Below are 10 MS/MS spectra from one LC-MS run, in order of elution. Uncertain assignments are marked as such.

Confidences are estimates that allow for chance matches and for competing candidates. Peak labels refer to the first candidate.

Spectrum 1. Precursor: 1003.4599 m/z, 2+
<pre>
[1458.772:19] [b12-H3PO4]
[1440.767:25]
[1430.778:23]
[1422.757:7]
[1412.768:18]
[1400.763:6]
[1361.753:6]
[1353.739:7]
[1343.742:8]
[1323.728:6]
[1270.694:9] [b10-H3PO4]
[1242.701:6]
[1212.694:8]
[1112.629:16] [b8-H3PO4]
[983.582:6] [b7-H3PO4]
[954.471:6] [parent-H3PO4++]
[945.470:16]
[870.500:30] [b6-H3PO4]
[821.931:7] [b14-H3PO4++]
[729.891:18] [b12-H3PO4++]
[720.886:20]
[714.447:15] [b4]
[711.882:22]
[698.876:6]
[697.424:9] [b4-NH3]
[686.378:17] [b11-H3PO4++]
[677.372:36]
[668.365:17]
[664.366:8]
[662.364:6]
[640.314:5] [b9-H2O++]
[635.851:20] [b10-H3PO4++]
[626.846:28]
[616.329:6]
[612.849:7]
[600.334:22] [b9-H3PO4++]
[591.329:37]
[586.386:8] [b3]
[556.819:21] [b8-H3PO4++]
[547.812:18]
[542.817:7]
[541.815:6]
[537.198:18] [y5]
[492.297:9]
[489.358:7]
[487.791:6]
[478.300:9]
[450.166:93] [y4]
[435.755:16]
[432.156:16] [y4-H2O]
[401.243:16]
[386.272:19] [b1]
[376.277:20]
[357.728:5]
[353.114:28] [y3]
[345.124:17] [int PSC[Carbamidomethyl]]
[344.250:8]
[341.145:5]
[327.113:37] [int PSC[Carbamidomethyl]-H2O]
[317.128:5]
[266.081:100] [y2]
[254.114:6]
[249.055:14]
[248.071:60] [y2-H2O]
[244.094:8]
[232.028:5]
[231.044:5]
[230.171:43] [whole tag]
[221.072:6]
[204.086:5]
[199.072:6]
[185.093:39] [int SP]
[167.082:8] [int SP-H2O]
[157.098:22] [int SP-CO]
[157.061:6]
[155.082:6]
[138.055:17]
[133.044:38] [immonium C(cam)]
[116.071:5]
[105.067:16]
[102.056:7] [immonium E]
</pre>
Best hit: [TMT6plex]-RLSQSS[Phospho]LESATSPSC[Carbamidomethyl]S [strong, 95%]
Elemental formula: C74[13C]4H134N22[15N]O34PS; Precursor error: +1.3 ppm; Neutral mass: 2004.905 Da; Stretches of unproven order: L2-S3, S5-T11, C15-S16

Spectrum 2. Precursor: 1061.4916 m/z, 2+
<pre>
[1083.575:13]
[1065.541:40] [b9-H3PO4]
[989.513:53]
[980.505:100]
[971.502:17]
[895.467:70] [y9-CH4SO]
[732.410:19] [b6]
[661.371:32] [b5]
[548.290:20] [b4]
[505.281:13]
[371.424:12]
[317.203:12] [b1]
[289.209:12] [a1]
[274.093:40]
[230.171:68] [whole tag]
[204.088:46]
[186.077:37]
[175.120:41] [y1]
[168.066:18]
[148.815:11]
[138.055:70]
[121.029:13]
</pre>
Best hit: [TMT6plex]-SSSGLATYS[Phospho]PPM[Oxidation]GAVSER [weak, 55%]; else [TMT6plex]-SSSGLAT[Phospho]YSPPM[Oxidation]GAVSER [very weak, 25%]; else [TMT6plex]-SSSGLATYSPPM[Oxidation]GAVS[Phospho]ER [very weak, 5%]
The site of the modification is ambiguous.
Neutral mass: 2120.969 Da

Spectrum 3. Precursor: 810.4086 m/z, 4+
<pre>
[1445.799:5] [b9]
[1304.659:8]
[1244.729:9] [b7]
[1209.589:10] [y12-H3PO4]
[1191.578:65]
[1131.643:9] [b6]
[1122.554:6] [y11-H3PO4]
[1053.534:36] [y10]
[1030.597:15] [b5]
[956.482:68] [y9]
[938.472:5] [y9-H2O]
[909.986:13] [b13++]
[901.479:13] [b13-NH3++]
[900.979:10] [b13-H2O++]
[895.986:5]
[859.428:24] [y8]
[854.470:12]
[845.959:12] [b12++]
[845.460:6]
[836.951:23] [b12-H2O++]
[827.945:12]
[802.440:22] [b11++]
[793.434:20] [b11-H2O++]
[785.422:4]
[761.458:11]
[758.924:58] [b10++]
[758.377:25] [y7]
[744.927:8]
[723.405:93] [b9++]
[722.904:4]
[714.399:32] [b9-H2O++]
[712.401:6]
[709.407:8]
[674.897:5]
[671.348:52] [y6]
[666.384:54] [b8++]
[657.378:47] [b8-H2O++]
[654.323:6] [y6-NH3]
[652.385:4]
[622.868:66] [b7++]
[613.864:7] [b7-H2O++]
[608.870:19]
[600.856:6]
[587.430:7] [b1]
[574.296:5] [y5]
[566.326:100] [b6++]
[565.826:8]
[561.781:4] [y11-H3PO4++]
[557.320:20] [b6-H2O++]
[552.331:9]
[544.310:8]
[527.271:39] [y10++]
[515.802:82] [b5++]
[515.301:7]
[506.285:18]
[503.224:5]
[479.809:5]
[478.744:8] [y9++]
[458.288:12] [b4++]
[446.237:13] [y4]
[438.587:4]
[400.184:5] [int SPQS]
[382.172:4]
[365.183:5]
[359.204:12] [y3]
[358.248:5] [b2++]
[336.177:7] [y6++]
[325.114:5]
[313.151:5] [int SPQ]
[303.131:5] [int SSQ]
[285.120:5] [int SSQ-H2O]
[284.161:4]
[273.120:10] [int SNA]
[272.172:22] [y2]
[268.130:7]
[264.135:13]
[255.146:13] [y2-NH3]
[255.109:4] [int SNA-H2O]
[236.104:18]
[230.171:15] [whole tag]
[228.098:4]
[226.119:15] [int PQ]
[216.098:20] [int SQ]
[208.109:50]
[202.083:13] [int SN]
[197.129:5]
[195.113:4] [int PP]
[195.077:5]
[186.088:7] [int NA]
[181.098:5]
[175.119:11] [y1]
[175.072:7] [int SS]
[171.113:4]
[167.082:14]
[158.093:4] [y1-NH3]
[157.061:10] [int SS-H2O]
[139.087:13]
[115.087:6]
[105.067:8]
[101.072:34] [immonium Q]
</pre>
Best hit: [TMT6plex]-K[TMT6plex]QAEDTISNASSQLSS[Phospho]PPTSPQSSPR [very strong, 98%]
Elemental formula: C126[13C]8H223N36[15N]2O52P; Precursor error: +4.1 ppm; Neutral mass: 3237.605 Da; Stretches of unproven order: A3-E4, L14-S16

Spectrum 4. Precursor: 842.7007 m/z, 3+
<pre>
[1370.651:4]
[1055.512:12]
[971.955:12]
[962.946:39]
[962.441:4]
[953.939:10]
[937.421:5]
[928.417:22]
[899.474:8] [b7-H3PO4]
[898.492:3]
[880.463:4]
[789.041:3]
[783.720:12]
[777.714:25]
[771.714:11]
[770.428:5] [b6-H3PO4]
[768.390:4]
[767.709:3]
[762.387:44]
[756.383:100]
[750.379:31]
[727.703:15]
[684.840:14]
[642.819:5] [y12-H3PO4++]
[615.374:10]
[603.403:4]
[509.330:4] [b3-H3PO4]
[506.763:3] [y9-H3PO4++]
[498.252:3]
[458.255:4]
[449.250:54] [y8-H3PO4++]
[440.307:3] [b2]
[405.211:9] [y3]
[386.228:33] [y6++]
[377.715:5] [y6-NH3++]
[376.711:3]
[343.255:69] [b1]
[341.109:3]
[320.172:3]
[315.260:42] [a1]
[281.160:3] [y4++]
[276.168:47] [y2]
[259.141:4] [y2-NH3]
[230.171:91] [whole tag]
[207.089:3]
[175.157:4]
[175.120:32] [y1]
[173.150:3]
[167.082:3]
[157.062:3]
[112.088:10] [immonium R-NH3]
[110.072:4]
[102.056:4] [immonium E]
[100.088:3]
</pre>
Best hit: [TMT6plex]-LPS[Phospho]SSSEM[Oxidation]GSQDGS[Phospho]PLRETR [weak, 45%]; else [TMT6plex]-LPSS[Phospho]SSEM[Oxidation]GSQDGS[Phospho]PLRETR [very weak, 20%]; else [TMT6plex]-LPSSS[Phospho]SEM[Oxidation]GSQDGS[Phospho]PLRETR [very weak, 15%]; else [TMT6plex]-LPSSSS[Phospho]EM[Oxidation]GSQDGS[Phospho]PLRETR [very weak, 10%]
The site of the modification is ambiguous.
Neutral mass: 2525.080 Da

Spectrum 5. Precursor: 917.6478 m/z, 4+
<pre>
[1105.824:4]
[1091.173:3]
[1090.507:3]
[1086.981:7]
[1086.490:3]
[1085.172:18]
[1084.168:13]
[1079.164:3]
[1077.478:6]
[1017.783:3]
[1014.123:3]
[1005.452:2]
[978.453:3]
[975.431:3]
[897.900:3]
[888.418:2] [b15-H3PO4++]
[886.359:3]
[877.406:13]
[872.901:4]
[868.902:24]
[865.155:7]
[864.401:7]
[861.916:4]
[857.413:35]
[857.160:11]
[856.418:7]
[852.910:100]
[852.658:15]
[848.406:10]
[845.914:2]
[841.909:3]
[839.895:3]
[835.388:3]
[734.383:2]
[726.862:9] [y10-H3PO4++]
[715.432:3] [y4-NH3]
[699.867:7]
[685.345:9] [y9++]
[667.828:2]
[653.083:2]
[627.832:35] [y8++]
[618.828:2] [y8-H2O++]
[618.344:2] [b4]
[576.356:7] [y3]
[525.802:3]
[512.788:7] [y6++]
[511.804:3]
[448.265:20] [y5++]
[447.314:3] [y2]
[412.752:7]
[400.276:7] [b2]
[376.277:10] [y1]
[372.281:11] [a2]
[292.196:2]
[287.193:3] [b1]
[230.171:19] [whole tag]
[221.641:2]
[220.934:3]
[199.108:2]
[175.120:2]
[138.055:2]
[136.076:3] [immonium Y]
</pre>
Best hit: [TMT6plex]-GLM[Oxidation]AGGRPEGQYS[Phospho]EDEDT[Phospho]DTEEYREAK[TMT6plex] [weak, 60%]; else [TMT6plex]-GLM[Oxidation]AGGRPEGQYS[Phospho]EDEDTDT[Phospho]EEYREAK[TMT6plex] [very weak, 15%]; else [TMT6plex]-GLM[Oxidation]AGGRPEGQY[Phospho]SEDEDT[Phospho]DTEEYREAK[TMT6plex] [very weak, 10%]; else other [very weak, 15%]
The site of the modification is ambiguous.
Neutral mass: 3666.562 Da

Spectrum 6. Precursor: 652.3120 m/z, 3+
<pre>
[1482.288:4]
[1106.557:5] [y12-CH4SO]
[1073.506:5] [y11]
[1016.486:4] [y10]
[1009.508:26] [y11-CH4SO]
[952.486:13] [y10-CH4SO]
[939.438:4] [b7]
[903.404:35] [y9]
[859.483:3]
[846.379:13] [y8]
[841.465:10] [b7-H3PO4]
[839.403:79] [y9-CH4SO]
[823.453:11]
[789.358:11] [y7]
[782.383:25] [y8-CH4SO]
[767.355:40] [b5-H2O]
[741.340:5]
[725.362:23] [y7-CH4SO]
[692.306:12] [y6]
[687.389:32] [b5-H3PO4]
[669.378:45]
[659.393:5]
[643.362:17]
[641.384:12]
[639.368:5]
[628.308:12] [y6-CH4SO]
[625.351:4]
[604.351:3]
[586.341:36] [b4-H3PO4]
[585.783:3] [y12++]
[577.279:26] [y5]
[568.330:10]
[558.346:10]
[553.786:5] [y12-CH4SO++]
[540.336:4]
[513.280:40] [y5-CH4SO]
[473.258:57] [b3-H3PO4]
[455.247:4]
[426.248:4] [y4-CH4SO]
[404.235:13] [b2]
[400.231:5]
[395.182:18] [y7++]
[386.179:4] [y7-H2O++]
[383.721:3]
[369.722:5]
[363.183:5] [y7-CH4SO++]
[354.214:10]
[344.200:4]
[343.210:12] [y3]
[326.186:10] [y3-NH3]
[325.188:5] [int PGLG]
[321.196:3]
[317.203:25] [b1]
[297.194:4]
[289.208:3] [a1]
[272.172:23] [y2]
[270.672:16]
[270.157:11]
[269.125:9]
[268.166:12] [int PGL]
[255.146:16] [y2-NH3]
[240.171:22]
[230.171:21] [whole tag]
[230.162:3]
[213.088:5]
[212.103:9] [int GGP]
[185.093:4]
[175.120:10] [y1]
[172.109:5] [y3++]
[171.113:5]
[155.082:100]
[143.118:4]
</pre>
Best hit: [TMT6plex]-SSS[Phospho]LTPGLGGPDSM[Oxidation]APR [moderate, 70%]; else [TMT6plex]-SSSLT[Phospho]PGLGGPDSM[Oxidation]APR [very weak, 30%]
The site of the modification is ambiguous.
Neutral mass: 1953.914 Da

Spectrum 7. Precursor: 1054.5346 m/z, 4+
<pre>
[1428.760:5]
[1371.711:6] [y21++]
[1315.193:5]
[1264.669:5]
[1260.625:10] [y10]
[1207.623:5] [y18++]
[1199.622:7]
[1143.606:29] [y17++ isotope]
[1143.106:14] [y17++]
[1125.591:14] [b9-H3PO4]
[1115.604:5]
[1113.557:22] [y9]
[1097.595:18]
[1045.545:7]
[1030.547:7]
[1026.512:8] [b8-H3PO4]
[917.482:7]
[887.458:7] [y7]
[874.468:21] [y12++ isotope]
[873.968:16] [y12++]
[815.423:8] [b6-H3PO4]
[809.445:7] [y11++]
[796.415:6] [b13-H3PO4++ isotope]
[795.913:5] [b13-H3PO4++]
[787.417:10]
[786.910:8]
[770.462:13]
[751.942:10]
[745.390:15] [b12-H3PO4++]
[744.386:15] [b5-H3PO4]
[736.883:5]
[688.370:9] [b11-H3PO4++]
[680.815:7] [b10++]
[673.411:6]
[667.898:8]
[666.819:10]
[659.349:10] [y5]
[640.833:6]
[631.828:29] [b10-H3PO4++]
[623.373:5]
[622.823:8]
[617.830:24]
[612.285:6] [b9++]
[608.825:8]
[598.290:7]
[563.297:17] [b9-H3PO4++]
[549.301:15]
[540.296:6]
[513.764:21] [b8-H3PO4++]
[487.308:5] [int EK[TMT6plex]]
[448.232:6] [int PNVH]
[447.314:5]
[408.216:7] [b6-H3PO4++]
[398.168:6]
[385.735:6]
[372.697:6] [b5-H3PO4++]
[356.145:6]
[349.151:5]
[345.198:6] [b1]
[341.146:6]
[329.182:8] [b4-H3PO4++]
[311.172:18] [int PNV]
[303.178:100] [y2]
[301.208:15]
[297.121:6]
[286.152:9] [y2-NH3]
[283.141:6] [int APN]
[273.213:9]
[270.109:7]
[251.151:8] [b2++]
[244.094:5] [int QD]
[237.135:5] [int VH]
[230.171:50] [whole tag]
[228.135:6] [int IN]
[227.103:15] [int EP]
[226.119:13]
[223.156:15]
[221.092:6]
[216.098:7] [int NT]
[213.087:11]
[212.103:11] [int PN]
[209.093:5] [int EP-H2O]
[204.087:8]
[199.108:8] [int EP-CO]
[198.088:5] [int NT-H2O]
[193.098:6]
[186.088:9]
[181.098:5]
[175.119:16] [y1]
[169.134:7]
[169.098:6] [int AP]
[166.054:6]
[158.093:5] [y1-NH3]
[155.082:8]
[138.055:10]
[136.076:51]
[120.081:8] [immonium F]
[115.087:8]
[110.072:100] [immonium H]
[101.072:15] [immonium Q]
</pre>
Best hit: [TMT6plex]-DRSS[Phospho]SAPNVHINTIEPVNIDEK[TMT6plex]FPEVELQDQR [weak, 45%]; else [TMT6plex]-DRS[Phospho]SSAPNVHINTIEPVNIDEK[TMT6plex]FPEVELQDQR [weak, 40%]; else [TMT6plex]-DRSSS[Phospho]APNVHINTIEPVNIDEK[TMT6plex]FPEVELQDQR [very weak, 15%]
The site of the modification is ambiguous.
Neutral mass: 4214.109 Da

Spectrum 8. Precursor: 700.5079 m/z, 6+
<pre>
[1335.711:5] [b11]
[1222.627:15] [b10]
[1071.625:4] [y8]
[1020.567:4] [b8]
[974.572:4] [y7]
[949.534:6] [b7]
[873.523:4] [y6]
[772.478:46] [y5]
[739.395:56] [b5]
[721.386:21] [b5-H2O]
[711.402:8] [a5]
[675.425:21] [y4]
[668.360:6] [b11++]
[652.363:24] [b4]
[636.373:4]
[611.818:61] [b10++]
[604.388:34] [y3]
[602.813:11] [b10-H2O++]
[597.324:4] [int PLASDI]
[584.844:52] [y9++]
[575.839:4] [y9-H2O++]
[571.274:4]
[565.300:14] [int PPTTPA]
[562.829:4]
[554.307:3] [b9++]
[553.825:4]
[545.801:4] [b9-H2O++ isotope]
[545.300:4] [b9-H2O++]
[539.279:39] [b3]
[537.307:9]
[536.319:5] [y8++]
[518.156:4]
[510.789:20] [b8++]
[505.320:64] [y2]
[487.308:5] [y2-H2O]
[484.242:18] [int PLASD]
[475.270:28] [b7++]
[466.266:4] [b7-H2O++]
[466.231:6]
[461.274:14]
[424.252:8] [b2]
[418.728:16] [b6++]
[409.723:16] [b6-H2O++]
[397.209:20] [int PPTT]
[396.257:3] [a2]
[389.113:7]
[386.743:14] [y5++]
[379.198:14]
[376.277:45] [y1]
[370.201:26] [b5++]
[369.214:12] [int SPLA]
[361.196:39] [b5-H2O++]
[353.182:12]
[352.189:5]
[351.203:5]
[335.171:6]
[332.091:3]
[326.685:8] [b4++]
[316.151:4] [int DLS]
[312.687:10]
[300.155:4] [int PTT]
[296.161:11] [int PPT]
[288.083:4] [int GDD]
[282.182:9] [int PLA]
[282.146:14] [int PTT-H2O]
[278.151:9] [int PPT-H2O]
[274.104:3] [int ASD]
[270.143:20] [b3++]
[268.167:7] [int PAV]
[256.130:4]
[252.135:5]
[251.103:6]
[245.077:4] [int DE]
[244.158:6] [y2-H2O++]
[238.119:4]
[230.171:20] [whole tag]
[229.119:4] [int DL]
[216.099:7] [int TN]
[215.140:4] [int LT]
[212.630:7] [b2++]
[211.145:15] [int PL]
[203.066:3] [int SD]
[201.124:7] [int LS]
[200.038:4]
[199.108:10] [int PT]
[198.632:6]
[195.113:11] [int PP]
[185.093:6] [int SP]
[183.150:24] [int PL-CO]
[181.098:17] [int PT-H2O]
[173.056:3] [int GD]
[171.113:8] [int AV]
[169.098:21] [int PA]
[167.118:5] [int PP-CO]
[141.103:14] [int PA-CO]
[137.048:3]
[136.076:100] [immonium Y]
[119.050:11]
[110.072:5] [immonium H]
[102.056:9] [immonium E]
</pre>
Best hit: [TMT6plex]-GHDLSPLASDILTNTS[Phospho]GSM[Oxidation]DEGDDYLPPTTPAVEK[TMT6plex] [very weak, 25%]; else [TMT6plex]-GHDLSPLASDILTNTSGS[Phospho]M[Oxidation]DEGDDYLPPTTPAVEK[TMT6plex] [very weak, 25%]; else [TMT6plex]-GHDLSPLASDILT[Phospho]NTSGSM[Oxidation]DEGDDYLPPTTPAVEK[TMT6plex] [very weak, 20%]; else [TMT6plex]-GHDLSPLASDILTNT[Phospho]SGSM[Oxidation]DEGDDYLPPTTPAVEK[TMT6plex] [very weak, 15%]; else other [very weak, 15%]
The site of the modification is ambiguous.
Neutral mass: 4197.004 Da

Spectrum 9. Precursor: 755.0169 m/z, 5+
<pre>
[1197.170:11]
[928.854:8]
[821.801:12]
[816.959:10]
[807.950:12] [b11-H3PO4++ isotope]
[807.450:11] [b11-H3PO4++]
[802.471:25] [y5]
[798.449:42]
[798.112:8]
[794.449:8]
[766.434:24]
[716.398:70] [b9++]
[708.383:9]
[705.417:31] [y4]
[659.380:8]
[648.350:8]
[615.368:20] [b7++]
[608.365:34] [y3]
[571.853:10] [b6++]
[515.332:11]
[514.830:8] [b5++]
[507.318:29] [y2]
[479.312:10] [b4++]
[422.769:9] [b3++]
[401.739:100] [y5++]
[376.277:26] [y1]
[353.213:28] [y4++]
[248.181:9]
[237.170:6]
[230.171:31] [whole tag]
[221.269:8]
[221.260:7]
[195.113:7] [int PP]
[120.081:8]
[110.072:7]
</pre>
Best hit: [TMT6plex]-K[TMT6plex]QELANSSDVT[Phospho]LPDRPLSPPLTAPPTMK[TMT6plex] [weak, 40%]; else [TMT6plex]-K[TMT6plex]QELANSSDVTLPDRPLS[Phospho]PPLTAPPTMK[TMT6plex] [weak, 40%]; else [TMT6plex]-K[TMT6plex]QELANSSDVTLPDRPLSPPLT[Phospho]APPTMK[TMT6plex] [very weak, 5%]; else other [very weak, 15%]
The site of the modification is ambiguous.
Neutral mass: 3770.048 Da

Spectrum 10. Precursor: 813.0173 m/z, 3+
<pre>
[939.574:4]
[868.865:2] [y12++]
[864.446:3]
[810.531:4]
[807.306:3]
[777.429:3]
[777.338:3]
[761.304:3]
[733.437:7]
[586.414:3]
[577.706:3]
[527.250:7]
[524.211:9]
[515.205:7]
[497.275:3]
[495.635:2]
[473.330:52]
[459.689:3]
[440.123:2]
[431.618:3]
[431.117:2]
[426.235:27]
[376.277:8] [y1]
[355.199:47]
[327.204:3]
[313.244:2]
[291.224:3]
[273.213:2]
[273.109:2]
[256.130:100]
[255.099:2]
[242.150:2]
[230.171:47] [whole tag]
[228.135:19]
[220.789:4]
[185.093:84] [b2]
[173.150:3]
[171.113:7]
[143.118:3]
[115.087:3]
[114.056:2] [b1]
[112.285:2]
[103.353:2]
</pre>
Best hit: [Acetyl]-AATVGDGSGTEEAC[Carbamidomethyl]RNM[Oxidation]ES[Phospho]K[TMT6plex] [weak, 50%]; else [Acetyl]-AATVGDGSGT[Phospho]EEAC[Carbamidomethyl]RNM[Oxidation]ESK[TMT6plex] [very weak, 5%]; else other [weak, 45%]
The site of the modification is ambiguous.
Neutral mass: 2436.030 Da

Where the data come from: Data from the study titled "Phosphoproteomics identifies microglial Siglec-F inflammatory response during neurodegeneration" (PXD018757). In terms of species, the sample is from Mus musculus. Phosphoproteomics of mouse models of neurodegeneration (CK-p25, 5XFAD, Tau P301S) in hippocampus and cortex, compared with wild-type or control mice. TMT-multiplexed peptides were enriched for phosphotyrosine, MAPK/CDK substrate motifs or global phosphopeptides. Sample details: method: TMT labelled, phosphopeptide enrichment, LC-MS/MS. Enzymatic digestion was performed using trypsin. The peptide ions were fragmented by HCD.